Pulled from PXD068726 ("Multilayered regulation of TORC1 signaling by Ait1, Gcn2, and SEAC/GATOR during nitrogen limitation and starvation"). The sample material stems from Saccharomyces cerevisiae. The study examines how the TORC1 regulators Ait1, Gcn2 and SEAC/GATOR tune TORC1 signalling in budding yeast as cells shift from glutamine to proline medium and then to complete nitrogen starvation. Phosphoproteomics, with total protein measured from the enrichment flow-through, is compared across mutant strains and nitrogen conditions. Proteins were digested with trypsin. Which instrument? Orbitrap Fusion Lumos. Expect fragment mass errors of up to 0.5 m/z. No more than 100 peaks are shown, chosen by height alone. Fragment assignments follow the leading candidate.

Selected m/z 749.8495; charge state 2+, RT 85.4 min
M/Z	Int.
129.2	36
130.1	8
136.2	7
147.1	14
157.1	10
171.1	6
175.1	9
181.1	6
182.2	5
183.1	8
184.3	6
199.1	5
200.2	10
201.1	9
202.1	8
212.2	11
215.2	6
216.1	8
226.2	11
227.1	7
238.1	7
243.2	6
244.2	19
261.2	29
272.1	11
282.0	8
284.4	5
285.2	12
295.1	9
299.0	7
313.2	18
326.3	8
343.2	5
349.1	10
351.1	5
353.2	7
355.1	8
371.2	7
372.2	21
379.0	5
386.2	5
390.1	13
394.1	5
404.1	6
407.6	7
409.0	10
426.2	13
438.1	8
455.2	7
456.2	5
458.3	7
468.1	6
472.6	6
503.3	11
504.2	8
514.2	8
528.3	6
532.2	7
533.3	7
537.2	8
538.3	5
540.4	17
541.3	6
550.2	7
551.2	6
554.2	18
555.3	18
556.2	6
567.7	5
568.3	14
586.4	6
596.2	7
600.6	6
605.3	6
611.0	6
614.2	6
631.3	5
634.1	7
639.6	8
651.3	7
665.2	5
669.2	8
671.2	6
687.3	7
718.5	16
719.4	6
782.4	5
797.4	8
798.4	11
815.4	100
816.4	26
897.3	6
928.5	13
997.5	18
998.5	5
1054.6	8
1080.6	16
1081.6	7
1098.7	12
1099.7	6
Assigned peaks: 261.2 (y(2) +NK); 390.1 (y(3) +E); 503.3 (y(4) +L); 631.3 (y(5) +Q); 718.5 (y(6) +S); 815.4 (y(7) +P); 928.5 (y(8) +L); 175.1 (b(2) +SS); 404.1 (b(4) +QT); 129.2 (y(1)-H2O); 243.2 (y(2)-H2O); 244.2 (y(2)-NH3); 372.2 (y(3)-H2O); 797.4 (y(7)-H2O); 798.4 (y(7)-NH3); 997.5 (y(9)-H3PO4); 1098.7 (y(10)-H3PO4); 157.1 (b(2)-H2O); 285.2 (b(3)-H2O); 386.2 (b(4)-H2O); 554.2 (b(5)-NH3); 147.1 (y(1) or a(2)); 719.4 (y(6) isotope); 816.4 (y(7) isotope); 998.5 (y(9)-H3PO4 isotope); 1099.7 (y(10)-H3PO4 isotope)
Candidates, best first:
* SSQTS[Phospho]LPSQLENK, probability 85%
* SSQT[Phospho]SLPSQLENK, probability 5%
The fragments leave the site open.
Formula: C58H100N17O27P | Intensity explained: 43% | Bond coverage: 9 of 12 | From protein: Regulator of calcineurin 2 (RCN2, Q12044) | Location: 197-209 | Organism: Saccharomyces cerevisiae | Residues whose order the peaks leave open: Q3-T4, N12-K13